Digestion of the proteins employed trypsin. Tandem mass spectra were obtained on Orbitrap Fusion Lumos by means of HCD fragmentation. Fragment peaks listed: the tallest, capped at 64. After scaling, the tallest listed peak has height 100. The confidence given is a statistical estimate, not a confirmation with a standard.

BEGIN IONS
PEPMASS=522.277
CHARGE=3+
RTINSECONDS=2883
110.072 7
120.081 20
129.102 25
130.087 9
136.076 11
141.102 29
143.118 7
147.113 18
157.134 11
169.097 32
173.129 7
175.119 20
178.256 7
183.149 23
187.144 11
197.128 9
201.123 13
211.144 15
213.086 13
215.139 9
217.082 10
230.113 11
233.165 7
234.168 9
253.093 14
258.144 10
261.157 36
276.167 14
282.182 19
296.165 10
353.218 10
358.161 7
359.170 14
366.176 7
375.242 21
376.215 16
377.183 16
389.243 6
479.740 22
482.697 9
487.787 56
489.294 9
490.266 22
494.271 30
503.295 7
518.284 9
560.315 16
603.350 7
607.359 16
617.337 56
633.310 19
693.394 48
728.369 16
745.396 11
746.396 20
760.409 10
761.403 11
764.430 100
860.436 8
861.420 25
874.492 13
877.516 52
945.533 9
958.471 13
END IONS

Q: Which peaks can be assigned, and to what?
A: 147.113 (y1+ +K), 389.243 (y3+ +LE), 518.284 (y4+ +E), 633.310 (y5+ +D), 746.396 (y6+ +L), 861.420 (y7+ +D), 958.471 (y8+ +P), 479.740 (y8++), 494.271 (b4+), 607.359 (b5+ +I), 129.102 (y1-H2O+), 130.087 (y1-NH3+), 258.144 (y2-H2O+), 110.072 (imm. H)

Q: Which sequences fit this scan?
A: LKHDIPDLDELEK
Reliability: 90%
Next best: nothing close

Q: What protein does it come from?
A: Dissimilatory sulfite reductase alpha subunit (Moth_1601, Q2RI32), residues 38 to 50 (not unique: other genes encoding it, 1).

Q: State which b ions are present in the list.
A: b4 and b5.